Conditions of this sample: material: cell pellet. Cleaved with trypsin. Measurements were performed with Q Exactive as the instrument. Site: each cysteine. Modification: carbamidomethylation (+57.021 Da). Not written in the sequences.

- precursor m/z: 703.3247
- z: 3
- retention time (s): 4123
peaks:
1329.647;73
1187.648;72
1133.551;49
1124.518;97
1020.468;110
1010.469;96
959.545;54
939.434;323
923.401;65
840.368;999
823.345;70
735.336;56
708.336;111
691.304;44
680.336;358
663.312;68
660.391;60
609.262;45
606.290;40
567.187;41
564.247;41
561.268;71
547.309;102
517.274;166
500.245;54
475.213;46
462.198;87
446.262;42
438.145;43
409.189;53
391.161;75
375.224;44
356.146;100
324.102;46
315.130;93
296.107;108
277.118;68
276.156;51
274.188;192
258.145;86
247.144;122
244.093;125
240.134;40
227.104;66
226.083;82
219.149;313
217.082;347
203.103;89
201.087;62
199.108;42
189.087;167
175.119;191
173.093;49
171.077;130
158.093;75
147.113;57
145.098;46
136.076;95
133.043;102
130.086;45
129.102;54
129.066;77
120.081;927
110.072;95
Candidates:
#1 FVAENFFENAVCYNEVR | secure
Modifications: only the fixed ones | Elemental formula: C95H134N24O29S | Monoisotopic mass: 2106.9469 Da | Precursor mass error: +2.5 ppm | Share of listed intensity explained: 69% | Protein match: Uridine phosphorylase (deoD, A0A0B7GV64) | Position in protein: 27-43 | Residues the ladder does not order: F1-V2, A3-N5, F7-E8, N14-E15
Explained peaks: imm(F) at 120.081, imm(C(cam)) at 133.043, imm(Y) at 136.076, y1-NH3+ at 158.093, AE-CO internal at 173.093, y1+ at 175.119, AE internal at 201.087, a2+ at 219.149, EN-H2O internal at 226.083, EN internal at 244.093, b2+ at 247.144, y2+ at 274.188, FE internal at 277.118, CY-CO internal at 296.107, AEN internal at 315.130, CY internal at 324.102, ENF internal at 391.161, NFF internal at 409.189, CYN internal at 438.145, AENF internal at 462.198, y4-NH3+ at 500.245, y4+ at 517.274, b5+ at 561.268, CYNE internal at 567.187, y5-NH3+ at 663.312, y5+ at 680.336, b6-NH3+ at 691.304, b6+ at 708.336, y6-NH3+ at 823.345, y6+ at 840.368, y7+ at 939.434, y8+ at 1010.469, y9+ at 1124.518
Further peaks fit a co-eluting peptide: TDTPEEIHEVDALITAVEK [z=3] - y1+ at 147.113, b2+ at 217.082, y2+ at 276.156, y3+ at 375.224, y4+ at 446.262, y5+ at 547.309, y6+ at 660.391, y9+ at 959.545, y11+ at 1187.648